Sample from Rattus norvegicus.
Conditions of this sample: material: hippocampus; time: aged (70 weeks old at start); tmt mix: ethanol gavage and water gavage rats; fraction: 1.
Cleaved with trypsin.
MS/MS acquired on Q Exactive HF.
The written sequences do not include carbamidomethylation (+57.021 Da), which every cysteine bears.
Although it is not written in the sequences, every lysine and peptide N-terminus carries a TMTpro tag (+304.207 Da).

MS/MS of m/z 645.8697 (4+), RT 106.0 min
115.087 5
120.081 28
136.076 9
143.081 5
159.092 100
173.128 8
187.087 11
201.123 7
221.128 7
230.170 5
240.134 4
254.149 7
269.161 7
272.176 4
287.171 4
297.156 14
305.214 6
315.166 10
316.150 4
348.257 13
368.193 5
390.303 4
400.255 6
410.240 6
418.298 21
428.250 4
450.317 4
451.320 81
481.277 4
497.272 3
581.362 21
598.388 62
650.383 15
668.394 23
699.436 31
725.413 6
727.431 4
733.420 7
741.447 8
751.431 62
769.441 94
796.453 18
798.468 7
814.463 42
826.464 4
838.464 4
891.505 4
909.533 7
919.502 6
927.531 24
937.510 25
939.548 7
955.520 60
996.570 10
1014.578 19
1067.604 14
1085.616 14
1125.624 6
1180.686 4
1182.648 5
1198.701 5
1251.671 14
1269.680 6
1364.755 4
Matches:
1) LYSTWIGGSILASLDTFK [99%]
Calculated mass: 2579.4496 Da
Measured neutral mass: 2579.450 Da
Order not fixed by the main ion series: I6-G7, S13-L14
Ion assignments:
115.087 5 none
120.081 28 F immonium
136.076 9 Y immonium
143.081 5 none
159.092 100 W immonium
173.128 8 SI-CO internal
187.087 11 none
201.123 7 SI internal
221.128 7 none
230.170 5 none
240.134 4 none
254.149 7 none
269.161 7 none
272.176 4 none
287.171 4 none
297.156 14 none
305.214 6 whole tag
315.166 10 IGGS internal
316.150 4 SLD internal
348.257 13 none
368.193 5 none
390.303 4 a1
400.255 6 none
410.240 6 none
418.298 21 b1
428.250 4 none
450.317 4 none
451.320 81 y1
481.277 4 none
497.272 3 none
581.362 21 b2
598.388 62 y2
650.383 15 b3-H2O
668.394 23 b3
699.436 31 y3
725.413 6 none
727.431 4 none
733.420 7 none
741.447 8 a4
751.431 62 b4-H2O
769.441 94 b4
796.453 18 y4-H2O
798.468 7 none
814.463 42 y4
826.464 4 none
838.464 4 none
891.505 4 none
909.533 7 y5-H2O
919.502 6 none
927.531 24 a5
937.510 25 b5-H2O
939.548 7 none
955.520 60 b5
996.570 10 y6-H2O
1014.578 19 y6
1067.604 14 y7-H2O
1085.616 14 y7
1125.624 6 b7
1180.686 4 y8-H2O
1182.648 5 b8
1198.701 5 y8
1251.671 14 b9-H2O
1269.680 6 b9
1364.755 4 b10-H2O